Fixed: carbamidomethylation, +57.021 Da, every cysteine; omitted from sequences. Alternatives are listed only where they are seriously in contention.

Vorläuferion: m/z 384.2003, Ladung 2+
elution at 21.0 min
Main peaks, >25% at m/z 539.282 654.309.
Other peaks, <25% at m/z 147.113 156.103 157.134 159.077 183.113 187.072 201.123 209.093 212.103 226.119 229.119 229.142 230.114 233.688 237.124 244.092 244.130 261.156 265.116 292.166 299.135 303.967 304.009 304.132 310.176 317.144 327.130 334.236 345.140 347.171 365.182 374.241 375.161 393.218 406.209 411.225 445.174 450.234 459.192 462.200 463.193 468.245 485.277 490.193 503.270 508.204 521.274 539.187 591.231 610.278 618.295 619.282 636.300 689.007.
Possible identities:
- IDAGTYK 99%
Modified residues: none
Molecular formula: C34H54N8O12
Calculated mass: 766.3861 Da
Error: -0.1 ppm
Matched intensity: 76%
Protein match: NADH dehydrogenase [ubiquinone] 1 beta subcomplex subunit 4 (ndufb4, Q6PBK0)
Location: 117-123
Taxon: Danio rerio
Precursor neutral mass: 766.386 Da
Peak labels: 654.309 is y6; 539.282 is y5; 229.119 is b2; 310.176 is y2; 201.123 is a2; 636.300 is y6-H2O; 468.245 is y4; 147.113 is y1; 345.140 is int. DAGT; 521.274 is y5-H2O; 411.225 is y3; 230.114 is int. AGT; 450.234 is y4-H2O; 292.166 is y2-H2O; 212.103 is int. AGT-H2O; 244.092 is int. DAG; 237.124 is int. TY-CO; 159.077 is int. GT; 187.072 is int. DA; 265.116 is int. TY

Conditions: The sample originates from Danio rerio. Sample details: material: photoreceptor outer segments (retina); genotype: bbs1 knockout; time: adult, 5 months; extract: sucrose gradient enriched outer segments. The digest was prepared with trypsin. The measurements used Q Exactive HF as the mass spectrometer and HCD for fragmentation.